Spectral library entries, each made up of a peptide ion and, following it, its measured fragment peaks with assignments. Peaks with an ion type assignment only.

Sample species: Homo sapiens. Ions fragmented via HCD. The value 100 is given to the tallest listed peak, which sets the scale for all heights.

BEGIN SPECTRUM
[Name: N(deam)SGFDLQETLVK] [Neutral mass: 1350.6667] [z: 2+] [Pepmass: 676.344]
Mass         Int.         ion
======================================
185.055      6            b2-18
201.123      5            internal DL-28
203.066      8            b2
215.139      7            internal TL
229.118      6            internal DL
242.077      38           b3-18
246.180      14           y2
260.087      8            b3
320.124      10           internal GFD
359.265      4            y3
379.162      9            a4
407.154      7            b4
460.313      16           y4
522.186      6            b5
589.353      25           y5
635.272      7            b6
700.383      8            y6-17
717.413      35           y6
830.502      48           y7
945.524      100          y8
1092.589     23           y9
1149.615     31           y10
END SPECTRUM
ID confidence: almost certain

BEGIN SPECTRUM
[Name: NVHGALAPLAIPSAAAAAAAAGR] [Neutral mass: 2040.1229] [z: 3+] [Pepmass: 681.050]
Mass         Int.         ion
======================================
110.072      30           imm. H
175.119      15           y1
238.118      9            internal PSA-18
256.129      7            internal PSA
282.182      5            internal LAP
327.166      13           internal PSAA
380.709      28           b8^2
398.203      12           internal PSAAA
437.250      21           b9^2
445.253      7            y5
472.770      16           b10^2
492.765      32           y12^2
516.289      12           y6
587.326      20           y7
646.333      6            b7-17
658.367      20           y8
663.359      38           b7
729.402      21           y9
800.438      17           y10
873.489      7            b9
887.467      7            y11
944.530      50           b10
984.522      100          y12
1057.616     24           b11
END SPECTRUM
ID confidence: almost certain

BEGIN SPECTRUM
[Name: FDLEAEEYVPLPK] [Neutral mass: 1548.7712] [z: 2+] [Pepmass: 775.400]
Mass         Int.         ion
======================================
120.081      71           imm. F
129.102      34           y1-18
130.087      10           y1-17
136.076      44           imm. Y
147.113      27           y1
169.133      10           internal VP-28
197.129      7            internal VP
201.123      31           internal DL-28
215.139      24           internal LE-28
229.119      23           internal DL
235.107      8            a2
243.134      28           internal LE
244.166      76           y2
263.103      40           b2
376.186      11           b3
454.303      100          y4
553.368      9            y5
845.474      21           y7
974.520      28           y8
1045.558     43           y9
1174.601     12           y10
END SPECTRUM
ID confidence: almost certain

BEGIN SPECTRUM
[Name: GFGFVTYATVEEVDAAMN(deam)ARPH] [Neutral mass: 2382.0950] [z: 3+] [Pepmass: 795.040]
Mass         Int.         ion
======================================
102.055      9            imm. E
110.071      16           imm. H
120.081      90           imm. F
136.075      12           imm. Y
173.128      7            internal VT-28
177.102      100          a2
201.123      13           internal VT
205.096      67           b2
237.122      8            internal TY-28
253.129      28           y2
259.091      7            internal EE
262.118      77           b3
265.117      10           internal TY
304.164      10           internal GFV
318.144      6            internal TYA-18
336.154      11           internal TYA
381.191      55           a4
409.186      30           b4
409.227      9            y3
480.263      51           y4
492.219      7            y9^2
508.251      12           b5
595.293      24           y5
670.798      7            y12^2
720.330      9            y13^2
726.332      32           y6
754.353      7            b7-18
770.854      18           y14^2
797.369      36           y7
806.372      30           y15^2
868.406      24           y8
887.904      23           y16^2
929.919      7            y17-17^2
938.427      54           y17^2
983.432      46           y9
987.962      27           y18^2
1082.501     26           y10
1090.003     8            y20^2
1211.542     18           y11
1340.586     34           y12
1439.654     9            y13
1540.702     8            y14
END SPECTRUM
ID confidence: almost certain